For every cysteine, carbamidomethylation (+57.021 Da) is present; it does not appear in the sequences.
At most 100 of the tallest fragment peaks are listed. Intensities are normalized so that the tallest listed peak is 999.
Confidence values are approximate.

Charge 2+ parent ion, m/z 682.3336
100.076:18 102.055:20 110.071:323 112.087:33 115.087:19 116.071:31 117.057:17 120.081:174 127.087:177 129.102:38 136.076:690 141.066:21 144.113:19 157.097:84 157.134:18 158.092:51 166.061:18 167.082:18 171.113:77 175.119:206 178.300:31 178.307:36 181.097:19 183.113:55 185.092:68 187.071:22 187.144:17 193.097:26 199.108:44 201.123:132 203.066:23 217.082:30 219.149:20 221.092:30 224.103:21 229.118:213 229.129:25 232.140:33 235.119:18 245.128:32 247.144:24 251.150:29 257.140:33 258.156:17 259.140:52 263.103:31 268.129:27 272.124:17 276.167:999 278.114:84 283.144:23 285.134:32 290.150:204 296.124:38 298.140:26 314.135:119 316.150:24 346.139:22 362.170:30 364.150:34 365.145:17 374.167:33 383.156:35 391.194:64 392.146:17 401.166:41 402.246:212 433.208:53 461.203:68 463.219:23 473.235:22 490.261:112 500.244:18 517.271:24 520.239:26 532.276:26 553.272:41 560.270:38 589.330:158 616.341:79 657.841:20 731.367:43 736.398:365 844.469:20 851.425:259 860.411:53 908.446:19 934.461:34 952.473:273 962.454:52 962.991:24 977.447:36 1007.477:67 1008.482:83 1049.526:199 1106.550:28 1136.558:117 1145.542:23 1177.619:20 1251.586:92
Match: NKNFEDVDGVAR
Confidence: strong
Chemical formula: C57H90N18O21; Calculated mass: 1362.6528 Da; Precursor mass error: -0.1 ppm; Share of listed intensity explained: 14%; Backbone bonds with an ion: 7 of 11; Neutral mass: 1362.653 Da; Termini: one end was not made by the enzyme; Residues the ladder does not order: N1-N3, G9-A11
Peak assignments: 402.25: y(4) | 175.12: y(1) | 120.08: imm F | 1008.48: y(9) M+1 | 616.34: y(6) | 1007.48: y(9) | 860.41: y(8) | 158.09: y(1)-NH3 | 731.37: y(7) | 112.09: imm R-NH3 | 229.13: y(2)-NH3 | 517.27: y(5) | 102.06: imm E | 500.24: y(5)-NH3

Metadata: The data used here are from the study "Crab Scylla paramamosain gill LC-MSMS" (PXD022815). The sample is from Scylla paramamosain. The proteins were cleaved with trypsin. Data were collected with HCD fragmentation on Orbitrap Fusion Lumos.